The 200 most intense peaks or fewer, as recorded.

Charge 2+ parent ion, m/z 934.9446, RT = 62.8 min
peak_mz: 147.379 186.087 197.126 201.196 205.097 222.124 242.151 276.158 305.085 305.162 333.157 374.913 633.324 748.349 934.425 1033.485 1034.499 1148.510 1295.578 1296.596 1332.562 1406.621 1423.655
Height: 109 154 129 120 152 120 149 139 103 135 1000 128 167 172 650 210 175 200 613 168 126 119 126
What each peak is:
186.087	int. GQ
205.097	b2
242.151	int. QI
276.158	y2
305.162	a3
333.157	b3
633.324	y6
748.349	y7
1033.485	y9
1148.510	y10
1295.578	y11
1406.621	y12-NH3
1423.655	y12
Putative peptide: FGQIQFDVWDTAGQEK
Est. probability: 0.99
PTMs: none
Explained intensity: 65%
Cleavages seen: 9 of 15
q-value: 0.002
Neutral mass: 1867.875 Da
Termini: one end was not made by the enzyme

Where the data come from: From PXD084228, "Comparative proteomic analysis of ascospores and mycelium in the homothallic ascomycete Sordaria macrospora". Biological source: Sordaria macrospora. The digestion used trypsin. Recorded with HCD fragmentation (instrument: Q Exactive HF).